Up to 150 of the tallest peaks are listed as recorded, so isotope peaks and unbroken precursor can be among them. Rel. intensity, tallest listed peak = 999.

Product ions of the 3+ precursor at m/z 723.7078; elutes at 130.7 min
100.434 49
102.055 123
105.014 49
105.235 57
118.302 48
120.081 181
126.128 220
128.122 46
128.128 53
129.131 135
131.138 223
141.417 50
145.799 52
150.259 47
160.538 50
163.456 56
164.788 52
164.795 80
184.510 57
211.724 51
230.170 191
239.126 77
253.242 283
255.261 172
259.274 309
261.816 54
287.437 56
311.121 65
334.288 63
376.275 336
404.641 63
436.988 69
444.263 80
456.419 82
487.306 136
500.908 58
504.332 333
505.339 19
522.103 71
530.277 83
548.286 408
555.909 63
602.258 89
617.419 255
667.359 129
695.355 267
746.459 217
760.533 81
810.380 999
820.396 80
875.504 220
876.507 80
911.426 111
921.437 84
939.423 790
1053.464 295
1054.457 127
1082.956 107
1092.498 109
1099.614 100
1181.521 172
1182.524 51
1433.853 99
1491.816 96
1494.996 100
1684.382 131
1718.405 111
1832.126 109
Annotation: y_1 at 376.275 | y_2 at 504.332 | y_3 at 617.419 | y_4 at 746.459 | y_5 at 875.504 | b_4 at 548.286 | b_5 at 695.355 | b_6 at 810.380 | b_7 at 939.423 | b_8 at 1053.464 | b_9 at 1181.521 | y_2-NH3 at 487.306 | y_7-NH3 at 1099.614 | b_4-H2O at 530.277 | a_5 at 667.359 | a_7 at 911.426 | E immonium at 102.055 | F immonium at 120.081 | whole tag at 230.170 | tag reporter at 126.128 | tag reporter at 128.122 | tag reporter at 128.128 | tag reporter at 129.131 | tag reporter at 131.138 | y_2 isotope at 505.339 | y_5 isotope at 876.507 | b_9 isotope at 1182.524
Candidates:
#1 (tmt)-SSGSFDENQLEELQK(tmt), secure
Chemical formula: C87[13C]8H151N21[15N]2O34
Calculated mass: 2168.1003 Da
Intensity explained: 63%
Bonds covered: 11 of 14

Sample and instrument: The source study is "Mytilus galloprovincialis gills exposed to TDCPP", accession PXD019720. Source organism: Mytilus galloprovincialis. Sample details: run type: fraction series; material: gills; mixed conditions: control, solvent control (acetone) and TDCPP 10 µg/L at 7 and 28 days; extract: high pH reversed-phase peptide fraction; fraction: fraction 2. The protease used was trypsin. Instrument = LTQ Orbitrap Elite.